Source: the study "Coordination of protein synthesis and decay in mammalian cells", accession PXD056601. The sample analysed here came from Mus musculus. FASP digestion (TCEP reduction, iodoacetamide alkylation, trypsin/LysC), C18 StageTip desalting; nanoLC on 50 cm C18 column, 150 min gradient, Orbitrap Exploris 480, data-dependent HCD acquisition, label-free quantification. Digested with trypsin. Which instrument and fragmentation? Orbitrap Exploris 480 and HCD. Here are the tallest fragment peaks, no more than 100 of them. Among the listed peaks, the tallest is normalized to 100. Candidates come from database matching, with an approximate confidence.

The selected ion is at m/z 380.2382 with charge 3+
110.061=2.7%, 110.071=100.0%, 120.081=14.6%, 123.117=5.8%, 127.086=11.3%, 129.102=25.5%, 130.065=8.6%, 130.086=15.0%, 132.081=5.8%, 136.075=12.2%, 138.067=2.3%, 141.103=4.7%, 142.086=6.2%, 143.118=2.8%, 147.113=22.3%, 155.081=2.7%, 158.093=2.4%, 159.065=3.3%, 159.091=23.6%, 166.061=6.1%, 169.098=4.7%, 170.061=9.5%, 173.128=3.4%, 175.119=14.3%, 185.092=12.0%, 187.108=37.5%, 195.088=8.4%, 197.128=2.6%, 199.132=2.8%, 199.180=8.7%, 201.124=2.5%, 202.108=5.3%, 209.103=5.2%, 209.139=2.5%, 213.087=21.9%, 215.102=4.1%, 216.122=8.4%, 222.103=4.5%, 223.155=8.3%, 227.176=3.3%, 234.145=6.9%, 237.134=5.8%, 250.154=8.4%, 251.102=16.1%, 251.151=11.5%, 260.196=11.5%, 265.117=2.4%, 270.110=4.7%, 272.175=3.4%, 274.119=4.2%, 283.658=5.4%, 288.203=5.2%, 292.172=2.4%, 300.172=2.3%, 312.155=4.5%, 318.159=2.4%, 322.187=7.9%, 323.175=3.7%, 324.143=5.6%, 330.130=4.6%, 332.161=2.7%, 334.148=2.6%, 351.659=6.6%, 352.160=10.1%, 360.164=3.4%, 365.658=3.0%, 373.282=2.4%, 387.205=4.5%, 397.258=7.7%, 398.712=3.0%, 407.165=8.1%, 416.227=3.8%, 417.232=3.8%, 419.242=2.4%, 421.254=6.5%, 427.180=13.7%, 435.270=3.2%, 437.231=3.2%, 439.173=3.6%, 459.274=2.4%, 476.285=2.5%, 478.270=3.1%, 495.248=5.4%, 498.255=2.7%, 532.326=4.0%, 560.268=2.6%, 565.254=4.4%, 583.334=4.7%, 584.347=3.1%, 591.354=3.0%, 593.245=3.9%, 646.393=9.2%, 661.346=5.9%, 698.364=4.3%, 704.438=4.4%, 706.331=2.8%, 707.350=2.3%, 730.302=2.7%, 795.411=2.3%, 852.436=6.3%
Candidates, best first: {"LLAHLLMLSK": "99%"}
Mods: none | Calculated mass: 1137.6944 Da | Matched intensity: 28% | Bond coverage: 7 of 9 | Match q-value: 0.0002 | From protein: Sestrin 1 (Sesn1, E9PXR3) | Protein positions: 65-74 | Organism: Mus musculus | Precursor neutral mass: 1137.693 Da | Order taken from the database: M7-L8
Peak labels: imm H 110.07, y_1-H2O 129.10, y_1-NH3 130.09, y_1 147.11, a_2 199.18, b_2 227.18, y_2 234.15, int. LAH 322.19, y_7 2+ 421.25, b_4 435.27, y_4 478.27, y_5 591.35, y_6 704.44